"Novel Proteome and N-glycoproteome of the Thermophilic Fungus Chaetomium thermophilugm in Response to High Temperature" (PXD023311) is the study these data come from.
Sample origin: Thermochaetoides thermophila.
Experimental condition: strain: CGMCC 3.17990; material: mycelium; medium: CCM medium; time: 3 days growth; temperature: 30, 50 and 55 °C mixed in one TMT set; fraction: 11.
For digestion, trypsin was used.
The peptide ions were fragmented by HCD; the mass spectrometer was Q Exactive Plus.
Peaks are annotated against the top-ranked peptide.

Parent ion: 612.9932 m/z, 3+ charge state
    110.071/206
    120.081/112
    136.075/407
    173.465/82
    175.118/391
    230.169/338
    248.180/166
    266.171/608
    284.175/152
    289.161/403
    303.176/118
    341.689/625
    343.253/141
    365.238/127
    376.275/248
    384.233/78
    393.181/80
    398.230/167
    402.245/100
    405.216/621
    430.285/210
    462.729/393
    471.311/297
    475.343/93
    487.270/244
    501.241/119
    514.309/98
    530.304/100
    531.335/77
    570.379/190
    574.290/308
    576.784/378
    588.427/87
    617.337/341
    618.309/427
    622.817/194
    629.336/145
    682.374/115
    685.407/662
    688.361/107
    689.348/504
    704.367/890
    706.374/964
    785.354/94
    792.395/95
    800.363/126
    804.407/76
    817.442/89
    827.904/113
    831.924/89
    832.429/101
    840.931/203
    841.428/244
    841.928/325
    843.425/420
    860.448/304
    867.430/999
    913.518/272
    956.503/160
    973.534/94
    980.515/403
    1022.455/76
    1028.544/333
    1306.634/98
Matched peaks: 175.118 = y(1) | 531.335 = y(4) | 266.171 = y(4)^2 | 405.216 = y(6)^2 | 462.729 = y(7)^2 | 576.784 = y(9)^2 | 343.253 = b(1) | 471.311 = b(2) | 570.379 = b(3) | 685.407 = b(4) | 913.518 = b(6) | 1028.544 = b(7) | 1306.634 = b(9) | 831.924 = b(12)^2 | 514.309 = y(4)-NH3 | 629.336 = y(5)-NH3 | 792.395 = y(6)-NH3 | 1022.455 = y(8)-NH3 | 136.075 = imm(Y) | 230.169 = tag ion | 832.429 = b(12)^2+i
Possible peptides: {"(tmt)-LQVDLDDYDSIRR": "99%"}
Modified residues: a TMT 6/10/11-plex tag on the N-terminus
Theoretical neutral mass: 1835.9580 Da
Intensity explained: 35%
Cleavages seen: 8 of 12
Protein match: Mannan endo-1,6-alpha-mannosidase (CTHT_0000200, G0RXS3)
Organism: Chaetomium thermophilum